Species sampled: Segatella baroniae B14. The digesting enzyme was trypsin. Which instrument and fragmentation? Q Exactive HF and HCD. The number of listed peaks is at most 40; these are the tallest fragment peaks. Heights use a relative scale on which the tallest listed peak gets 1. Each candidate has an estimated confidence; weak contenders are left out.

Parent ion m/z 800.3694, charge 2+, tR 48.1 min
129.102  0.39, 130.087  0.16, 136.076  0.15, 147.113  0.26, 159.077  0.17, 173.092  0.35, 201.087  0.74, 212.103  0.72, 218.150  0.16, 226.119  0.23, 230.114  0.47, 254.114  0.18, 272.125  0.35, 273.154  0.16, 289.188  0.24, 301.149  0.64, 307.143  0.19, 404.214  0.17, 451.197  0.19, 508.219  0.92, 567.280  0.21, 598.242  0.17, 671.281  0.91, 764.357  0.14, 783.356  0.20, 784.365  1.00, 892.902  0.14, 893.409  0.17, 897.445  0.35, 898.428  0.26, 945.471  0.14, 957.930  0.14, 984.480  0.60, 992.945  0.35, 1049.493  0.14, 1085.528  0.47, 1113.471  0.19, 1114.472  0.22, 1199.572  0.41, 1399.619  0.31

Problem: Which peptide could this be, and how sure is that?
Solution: EAAENTSILYGGSC[+57.0215]K (secure, 99%)

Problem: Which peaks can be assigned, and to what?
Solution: 129.102 (y1-H2O) | 130.087 (y1-NH3) | 136.076 (Imm-Y) | 147.113 (y1) | 173.092 (a2) | 201.087 (b2) | 254.114 (b3-H2O) | 272.125 (b3) | 307.143 (y2) | 451.197 (y4) | 508.219 (y5) | 598.242 (b6-H2O) | 671.281 (y6) | 784.365 (y7) | 897.445 (y8) | 984.480 (y9) | 1085.528 (y10) | 1199.572 (y11)